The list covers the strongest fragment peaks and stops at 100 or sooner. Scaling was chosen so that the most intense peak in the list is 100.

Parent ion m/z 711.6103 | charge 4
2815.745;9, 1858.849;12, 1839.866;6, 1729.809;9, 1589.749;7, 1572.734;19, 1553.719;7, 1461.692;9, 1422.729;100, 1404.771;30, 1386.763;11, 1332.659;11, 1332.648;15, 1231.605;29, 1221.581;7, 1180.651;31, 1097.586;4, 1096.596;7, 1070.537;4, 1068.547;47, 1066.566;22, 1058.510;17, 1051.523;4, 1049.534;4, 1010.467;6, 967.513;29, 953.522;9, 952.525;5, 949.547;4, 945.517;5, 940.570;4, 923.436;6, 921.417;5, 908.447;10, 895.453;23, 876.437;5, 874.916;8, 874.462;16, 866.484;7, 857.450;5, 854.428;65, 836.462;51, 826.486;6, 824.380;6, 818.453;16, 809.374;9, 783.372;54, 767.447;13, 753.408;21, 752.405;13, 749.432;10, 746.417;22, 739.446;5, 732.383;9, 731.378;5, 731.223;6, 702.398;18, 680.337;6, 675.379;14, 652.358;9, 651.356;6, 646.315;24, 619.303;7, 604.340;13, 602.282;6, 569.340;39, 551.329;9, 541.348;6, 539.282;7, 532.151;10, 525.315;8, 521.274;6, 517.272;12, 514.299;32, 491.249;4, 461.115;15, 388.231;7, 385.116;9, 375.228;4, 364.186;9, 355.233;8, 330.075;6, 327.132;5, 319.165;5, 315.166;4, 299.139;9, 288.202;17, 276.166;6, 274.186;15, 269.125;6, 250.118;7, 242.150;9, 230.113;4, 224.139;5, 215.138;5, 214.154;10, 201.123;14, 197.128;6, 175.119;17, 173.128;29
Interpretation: RPLTTPTSLEGTQETYTLAHEENVR
Certainty: confident
Could also be: none
Elemental formula: C121H195N35O44
Calculated monoisotopic mass: 2842.4097 Da
Error: +0.8 ppm
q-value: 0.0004
Taxon: Cricetulus griseus
Order taken from the database: R1-T5, P6-T7, S8-E10, G11-T12, T17-A19
Fragment assignments: y1 at 175.119, y2 at 274.186, y3 at 388.231, y4 at 517.272, y5 at 646.315, y6 at 783.372, y9 at 1068.547, y10 at 1231.605, y11 at 1332.659, y12 at 1461.692, y13 at 1589.749, b5 at 569.340, b7 at 767.447, b10 at 1096.596, y9-NH3 at 1051.523, y13-NH3 at 1572.734, y15-H2O at 1729.809, y16-H2O at 1858.849, b5-H2O at 551.329, b5-H2O 2+ at 276.166, b7-H2O at 749.432, b8-H2O at 836.462, b9-H2O at 949.547, a5 at 541.348, a7 at 739.446

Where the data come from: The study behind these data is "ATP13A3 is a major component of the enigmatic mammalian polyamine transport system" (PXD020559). Sample species: Cricetulus griseus. Sample conditions: strain: CHO cells; material: cells; extract: membrane fraction. Peptides were produced with trypsin as the protease. Mass spectrometer used: Q Exactive HF. Fragment peaks have been charge-reduced to 1+ wherever their charge could be determined.